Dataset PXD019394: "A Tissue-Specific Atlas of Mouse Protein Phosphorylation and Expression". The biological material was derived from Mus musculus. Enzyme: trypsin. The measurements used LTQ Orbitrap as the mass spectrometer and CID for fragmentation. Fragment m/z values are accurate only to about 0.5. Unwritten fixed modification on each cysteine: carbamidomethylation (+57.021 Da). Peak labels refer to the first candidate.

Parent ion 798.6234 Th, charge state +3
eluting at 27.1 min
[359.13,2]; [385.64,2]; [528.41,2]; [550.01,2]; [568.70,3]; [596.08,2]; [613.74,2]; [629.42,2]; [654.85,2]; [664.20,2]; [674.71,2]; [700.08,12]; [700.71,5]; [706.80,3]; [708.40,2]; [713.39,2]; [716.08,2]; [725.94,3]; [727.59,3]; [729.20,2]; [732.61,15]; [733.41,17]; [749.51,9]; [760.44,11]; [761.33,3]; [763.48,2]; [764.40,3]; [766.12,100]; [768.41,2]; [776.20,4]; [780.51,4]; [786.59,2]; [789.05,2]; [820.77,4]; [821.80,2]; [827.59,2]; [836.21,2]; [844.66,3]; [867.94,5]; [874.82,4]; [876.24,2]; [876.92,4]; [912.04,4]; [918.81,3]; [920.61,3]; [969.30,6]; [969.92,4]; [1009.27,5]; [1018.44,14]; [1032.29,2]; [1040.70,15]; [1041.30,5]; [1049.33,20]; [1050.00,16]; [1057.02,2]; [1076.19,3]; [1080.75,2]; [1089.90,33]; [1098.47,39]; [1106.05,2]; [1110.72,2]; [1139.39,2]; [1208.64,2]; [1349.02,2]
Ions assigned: y6++ at 385.64, y14++ at 867.94, y18++ at 1098.47, y18+++ at 732.61, y15-H3PO4++ at 876.24, y16-H3PO4++ at 912.04, y18-H3PO4++ at 1049.33, y18-H3PO4+++ at 700.08, y17++ or y8-H2O at 1018.44, precursor-H3PO4+++ at 766.12
Candidates, best first: {"VVCDADDS[Phospho]DSDVVS[Phospho]DKS[Phospho]GKR": 0.35, "VVCDADDS[Phospho]DS[Phospho]DVVSDKS[Phospho]GKR": 0.35, "VVCDADDSDS[Phospho]DVVS[Phospho]DKS[Phospho]GKR": 0.15, "VVCDADDS[Phospho]DS[Phospho]DVVS[Phospho]DKSGKR": 0.10}
The site of the modification is ambiguous.
Source protein: Protein IWS1 homolog (Iws1, Q8C1D8); Residues: 359-378; Species: Mus musculus; Observed mass: 2392.848 Da